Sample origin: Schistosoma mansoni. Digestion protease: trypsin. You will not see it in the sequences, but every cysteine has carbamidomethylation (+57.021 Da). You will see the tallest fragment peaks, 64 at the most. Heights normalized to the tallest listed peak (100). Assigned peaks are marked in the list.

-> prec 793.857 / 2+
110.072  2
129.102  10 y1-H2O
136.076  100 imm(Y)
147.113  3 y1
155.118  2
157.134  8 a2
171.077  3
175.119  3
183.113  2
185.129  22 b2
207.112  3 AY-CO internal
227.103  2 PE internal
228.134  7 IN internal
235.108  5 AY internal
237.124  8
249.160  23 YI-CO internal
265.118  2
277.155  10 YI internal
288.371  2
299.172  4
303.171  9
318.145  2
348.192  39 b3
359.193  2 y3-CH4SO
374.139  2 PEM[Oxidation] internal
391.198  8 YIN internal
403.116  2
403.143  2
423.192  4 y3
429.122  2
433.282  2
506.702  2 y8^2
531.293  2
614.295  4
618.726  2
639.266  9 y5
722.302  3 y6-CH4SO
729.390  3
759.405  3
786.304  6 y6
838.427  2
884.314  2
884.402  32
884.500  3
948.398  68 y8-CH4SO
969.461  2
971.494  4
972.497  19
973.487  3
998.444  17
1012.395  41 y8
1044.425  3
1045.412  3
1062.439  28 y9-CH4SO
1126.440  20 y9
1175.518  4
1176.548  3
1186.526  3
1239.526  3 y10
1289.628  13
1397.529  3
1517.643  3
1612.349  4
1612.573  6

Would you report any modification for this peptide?
Yes, this peptide has oxidation on M8 and oxidation on M11.

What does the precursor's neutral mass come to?
The value is 1585.699 Da, the product of (m/z − 1.00728) and 2.

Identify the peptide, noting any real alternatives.
LAYINPEM[Oxidation]SEM[Oxidation]EK
Match probability: 99%

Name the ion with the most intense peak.
m/z 136.076, ion imm(Y), the immonium ion of tyrosine.

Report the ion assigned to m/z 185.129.
At m/z 185.129 the ion is b2, which denotes the first 2 residues (LA), charge 1+.